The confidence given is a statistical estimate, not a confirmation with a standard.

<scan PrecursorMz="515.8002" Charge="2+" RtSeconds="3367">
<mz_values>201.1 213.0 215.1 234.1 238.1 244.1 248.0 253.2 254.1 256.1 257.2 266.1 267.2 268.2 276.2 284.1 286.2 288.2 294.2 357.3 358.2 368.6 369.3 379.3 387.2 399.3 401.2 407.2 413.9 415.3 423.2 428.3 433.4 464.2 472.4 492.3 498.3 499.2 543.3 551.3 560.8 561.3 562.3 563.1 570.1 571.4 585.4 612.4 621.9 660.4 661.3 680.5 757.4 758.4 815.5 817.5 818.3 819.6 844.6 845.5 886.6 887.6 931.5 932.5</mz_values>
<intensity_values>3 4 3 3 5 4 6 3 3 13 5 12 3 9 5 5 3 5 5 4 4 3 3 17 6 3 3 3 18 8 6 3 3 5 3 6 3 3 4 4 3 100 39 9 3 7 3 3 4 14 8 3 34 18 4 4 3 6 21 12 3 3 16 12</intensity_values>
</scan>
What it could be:
* VSSPVPGLFK, 0.99
Modified residues: none | Chemical formula: C49H79N11O13 | Calculated monoisotopic mass: 1029.5859 Da | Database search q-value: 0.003 | Measured neutral mass: 1029.586 Da
Fragment assignments: 561.3 (y5); 562.3 (y5 M+1); 757.4 (y7); 844.6 (y8); 413.9 (y8-H2O^2); 758.4 (y7 M+1); 379.3 (y7^2); 931.5 (y9); 660.4 (y6); 256.1 (b3-H2O); 932.5 (y9 M+1); 845.5 (y8 M+1); 661.3 (y6 M+1); 464.2 (y4); 294.2 (y2); 276.2 (y2-H2O); 543.3 (y5-H2O); 407.2 (y3)

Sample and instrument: Origin (species): Arabidopsis thaliana. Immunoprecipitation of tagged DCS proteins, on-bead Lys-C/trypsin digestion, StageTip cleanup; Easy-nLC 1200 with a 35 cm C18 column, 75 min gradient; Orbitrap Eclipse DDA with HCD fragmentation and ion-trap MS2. Conditions of this sample: genotype: DCS5 overexpression (YFP tag); treatment: immunoprecipitation bait DCS5 (YFP tag). Proteolytic enzyme: trypsin. MS/MS fragmentation: HCD. The fragment scans are low resolution (about ±0.5 m/z).